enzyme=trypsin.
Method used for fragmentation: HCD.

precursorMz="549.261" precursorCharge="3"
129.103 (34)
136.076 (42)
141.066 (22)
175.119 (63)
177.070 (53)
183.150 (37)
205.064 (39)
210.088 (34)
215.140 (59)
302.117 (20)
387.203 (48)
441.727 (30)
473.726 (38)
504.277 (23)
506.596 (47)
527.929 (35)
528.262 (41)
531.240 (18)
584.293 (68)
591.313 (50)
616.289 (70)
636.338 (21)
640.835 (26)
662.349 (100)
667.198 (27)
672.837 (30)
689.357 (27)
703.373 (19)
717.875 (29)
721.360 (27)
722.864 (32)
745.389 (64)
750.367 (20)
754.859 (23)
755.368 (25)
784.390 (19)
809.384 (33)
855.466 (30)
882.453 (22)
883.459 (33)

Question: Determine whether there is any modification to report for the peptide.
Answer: Reportable modification: yes; oxidation on M1 and oxidation on M9.

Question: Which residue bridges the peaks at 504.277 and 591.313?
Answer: It works out to 87.036, which fits serine (S) (residue mass 87.032).

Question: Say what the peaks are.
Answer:
175.119 y1+
504.277 y4+
591.313 y5+
662.349 y6+
809.384 y7+
473.726 y8++
531.240 y9++
616.289 y11++
672.837 y12++
721.360 y13++
205.064 b2+
302.117 b3+
745.389 y7-CH4SO+
441.727 y8-CH4SO++
584.293 y11-CH4SO++
640.835 y12-CH4SO++
689.357 y13-CH4SO++
141.066 b2-CH4SO+
636.338 b7-CH4SO+
177.070 a2+
527.929 precursor-CH4SO+++
528.262 precursor-CH4SO+++ M+1

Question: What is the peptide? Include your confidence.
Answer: M(+15.99)GPLGLDHM(+15.99)ASSIER
P(correct): 0.99

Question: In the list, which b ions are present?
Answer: b2 and b3.

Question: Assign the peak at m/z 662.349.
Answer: It is y6+ at m/z 662.349: the last 6 residues (ASSIER), charge 1+.